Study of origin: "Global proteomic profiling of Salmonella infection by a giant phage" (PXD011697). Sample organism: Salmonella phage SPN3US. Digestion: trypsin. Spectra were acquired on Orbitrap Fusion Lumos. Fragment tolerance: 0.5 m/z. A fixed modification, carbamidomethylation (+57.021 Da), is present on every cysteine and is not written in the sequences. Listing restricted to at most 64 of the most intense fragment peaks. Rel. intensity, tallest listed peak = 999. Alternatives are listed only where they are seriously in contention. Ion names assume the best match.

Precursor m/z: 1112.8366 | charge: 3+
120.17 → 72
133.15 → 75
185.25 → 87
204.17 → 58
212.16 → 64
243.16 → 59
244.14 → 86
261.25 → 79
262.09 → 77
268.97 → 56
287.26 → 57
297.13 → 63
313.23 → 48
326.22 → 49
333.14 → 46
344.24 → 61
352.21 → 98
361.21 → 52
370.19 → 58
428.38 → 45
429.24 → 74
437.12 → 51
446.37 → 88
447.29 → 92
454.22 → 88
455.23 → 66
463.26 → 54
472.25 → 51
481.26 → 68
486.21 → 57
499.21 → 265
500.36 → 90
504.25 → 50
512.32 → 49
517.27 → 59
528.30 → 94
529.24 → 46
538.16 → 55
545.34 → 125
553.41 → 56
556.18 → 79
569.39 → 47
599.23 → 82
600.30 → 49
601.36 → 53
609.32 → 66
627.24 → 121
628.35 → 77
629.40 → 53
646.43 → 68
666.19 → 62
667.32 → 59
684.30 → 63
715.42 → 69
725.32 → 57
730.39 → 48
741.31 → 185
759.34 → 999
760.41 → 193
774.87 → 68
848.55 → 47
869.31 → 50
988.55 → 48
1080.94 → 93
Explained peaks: y2 (133.15), y3 (204.17), y4 (261.25), y6 (447.29), y7 (504.25), y10 (759.34), y12 (988.55), b2 (185.25), b4 (446.37), b5 (545.34), b6 (646.43), b8 (848.55), y4-H2O (243.16), y10-H2O (741.31), b4-H2O (428.38), b5-NH3 (528.30), Imm-F (120.17), y10 iso1 (760.41)
What it could be:
1. LAFNVTTTSNGTGGTNGGNAGDVGGGATQPGTGGEGAGG	90%
Molecular formula: C133H210N44O57
Precursor mass error: -0.2 ppm
Backbone bonds with an ion: 12 of 38
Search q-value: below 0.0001
Taxon: Salmonella phage
Neutral mass: 3335.488 Da